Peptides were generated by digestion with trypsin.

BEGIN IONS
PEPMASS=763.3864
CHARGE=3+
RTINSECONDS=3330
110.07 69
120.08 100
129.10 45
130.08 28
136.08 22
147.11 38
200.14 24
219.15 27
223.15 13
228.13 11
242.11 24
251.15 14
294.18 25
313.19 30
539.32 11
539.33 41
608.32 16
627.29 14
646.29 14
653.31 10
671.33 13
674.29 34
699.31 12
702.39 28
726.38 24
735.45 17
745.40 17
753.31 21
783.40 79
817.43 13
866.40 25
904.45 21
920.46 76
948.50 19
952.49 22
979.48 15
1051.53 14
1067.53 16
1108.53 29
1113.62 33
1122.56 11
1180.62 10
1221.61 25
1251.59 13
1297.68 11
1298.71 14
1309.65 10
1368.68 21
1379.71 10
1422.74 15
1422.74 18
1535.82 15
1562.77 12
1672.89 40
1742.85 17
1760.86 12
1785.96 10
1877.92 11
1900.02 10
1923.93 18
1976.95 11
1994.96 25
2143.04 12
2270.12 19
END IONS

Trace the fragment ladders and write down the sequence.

Precursor m/z = 763.3864, charge = 3+, neutral mass = 2287.137 Da.

From the C-terminus, the y series, with water plus one proton (19.018) as its origin:
y1 147.11: +128.09 = K
y2 294.18: +147.07 = F
y(n) 726.38: +432.20 = a stretch that the mass alone does not identify
y(n) 783.40: +57.02 = G
y(n) 920.46: +137.06 = H
y(n) 1067.53: +147.07 = F
y(n) 1180.62: +113.09 = L/I
y(n) 1309.65: +129.03 = E
y(n) 1422.74: +113.09 = L/I
y(n) 1535.82: +113.08 = L/I
y(n) 1672.89: +137.07 = H
y(n) 1785.96: +113.07 = L/I
y(n) 1900.02: +114.06 = N
From the final y ion to the whole peptide (MH+): 388.12 = a stretch that the mass alone does not identify

Reading from the N-terminal end, the b series starts at a proton (1.007):
b(n) 753.31: +752.30 = a stretch that the mass alone does not identify
b(n) 866.40: +113.09 = L/I
b(n) 979.48: +113.08 = L/I
b(n) 1108.53: +129.05 = E
b(n) 1221.61: +113.08 = L/I
b(n) 1368.68: +147.07 = F
b(n) 1562.77: +194.09 = maybe G + H, or P + P; order not shown
b(n) 1760.86: +198.09 = maybe P + T; order not shown
b(n) 1923.93: +163.07 = Y
b(n) 1994.96: +71.03 = A
Last b ion to MH+ minus water: 275.17 = maybe F + K; order not shown

From these steps alone: <388.12>NLHLLELFHG<198.09>YAFK. L = Leu or Ile.

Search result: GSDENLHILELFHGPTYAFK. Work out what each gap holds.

388.12 Da is GSDE, whose residues add up to 388.123.
198.09 Da is PT, whose residues add up to 198.100.
The whole peptide comes to 2287.127 Da, against 2287.137 measured.

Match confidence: 99%
Interpreted peaks: immonium F = 120.08; y(7) = 783.40; y(8) = 920.46; immonium H = 110.07; y(14) = 1672.89; y(1) = 147.11; b(10) = 1108.53; b(11) = 1221.61; b(8) = 866.40; b(18) = 1994.96; y(2) = 294.18; y(6) = 726.38; immonium Y = 136.08; b(12) = 1368.68; b(7) = 753.31; y(12) = 1422.74; b(17) = 1923.93; b(16)-H2O = 1742.85; y(9) = 1067.53; y(13) = 1535.82; b(9) = 979.48; int. LH = 251.15; b(14) = 1562.77; b(16) = 1760.86; int. NL = 228.13; b(18)-H2O = 1976.95; y(10) = 1180.62; y(16) = 1900.02; y(15) = 1785.96; y(11) = 1309.65